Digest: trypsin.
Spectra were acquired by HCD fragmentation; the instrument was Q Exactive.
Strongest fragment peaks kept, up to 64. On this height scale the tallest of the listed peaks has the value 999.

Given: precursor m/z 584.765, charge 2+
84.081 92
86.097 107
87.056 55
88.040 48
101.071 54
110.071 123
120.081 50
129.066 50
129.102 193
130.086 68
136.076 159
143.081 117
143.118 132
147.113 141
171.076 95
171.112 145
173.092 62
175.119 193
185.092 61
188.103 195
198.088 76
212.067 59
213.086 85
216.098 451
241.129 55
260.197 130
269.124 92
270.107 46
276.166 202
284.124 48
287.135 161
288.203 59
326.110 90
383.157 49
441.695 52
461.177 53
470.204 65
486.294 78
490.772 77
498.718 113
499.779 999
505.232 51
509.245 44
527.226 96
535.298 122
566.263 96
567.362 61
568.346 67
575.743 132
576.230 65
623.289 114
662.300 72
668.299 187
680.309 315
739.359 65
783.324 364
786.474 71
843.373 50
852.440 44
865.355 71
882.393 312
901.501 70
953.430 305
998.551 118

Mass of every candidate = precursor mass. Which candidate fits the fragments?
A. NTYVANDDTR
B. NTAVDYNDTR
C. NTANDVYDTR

B
The number of matched b and y ions is 4 for A, 9 for B and 7 for C.

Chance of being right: 0.99
Identified fragments:
y1: 175.12
y2: 276.17
y4: 505.23
y5: 668.30
y6: 783.32
y7: 882.39
y8: 953.43
b2: 216.10
b3: 287.14
y6-H2O^2: 383.16
b2-H2O: 198.09
b3-H2O: 269.12
b3-NH3: 270.11
a1: 87.06
a2: 188.10
imm(D): 88.04
imm(Y): 136.08